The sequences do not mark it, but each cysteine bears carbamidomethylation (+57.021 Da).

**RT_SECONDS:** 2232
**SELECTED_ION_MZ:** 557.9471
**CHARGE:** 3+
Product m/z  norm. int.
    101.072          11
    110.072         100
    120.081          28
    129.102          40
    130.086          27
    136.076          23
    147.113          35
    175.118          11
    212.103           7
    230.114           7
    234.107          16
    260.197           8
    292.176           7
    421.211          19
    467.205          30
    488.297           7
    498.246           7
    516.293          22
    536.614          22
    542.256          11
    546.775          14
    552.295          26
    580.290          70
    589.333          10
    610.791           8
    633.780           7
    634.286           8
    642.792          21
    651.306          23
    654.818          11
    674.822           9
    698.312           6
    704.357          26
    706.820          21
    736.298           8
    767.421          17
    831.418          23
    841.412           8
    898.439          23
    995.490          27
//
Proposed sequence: RYM(+15.99)LPPGHDSNQIK
Est. probability: 99%
PTMs: oxidation on M3; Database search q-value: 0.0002; Organism: Aedes aegypti
Fragment matches: 147.113 = y1, 260.197 = y2, 589.333 = y5, 704.357 = y6, 841.412 = y7, 421.211 = y7++, 898.439 = y8, 995.490 = y9, 498.246 = y9++, 546.775 = y10++, 467.205 = b3, 234.107 = b3++, 580.290 = b4, 831.418 = b7, 542.256 = b9++, 642.792 = b11++, 706.820 = b12++, 129.102 = y1-H2O, 130.086 = y1-NH3, 516.293 = b4-CH4SO, 767.421 = b7-CH4SO, 698.312 = b12-NH3++, 292.176 = a2, 552.295 = a4, 536.614 = precursor-CH4SO+++, 101.072 = Q immonium, 110.072 = H immonium, 136.076 = Y immonium

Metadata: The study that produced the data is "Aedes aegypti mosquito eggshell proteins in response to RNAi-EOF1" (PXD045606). This sample is of Aedes aegypti aegypti origin. Experimental condition: material: eggshell from mature ovarian follicles; extract: 6 M guanidine hydrochloride extraction, gel band; time: 4 days after blood meal. Proteins were digested with trypsin. Recorded on Q Exactive Plus.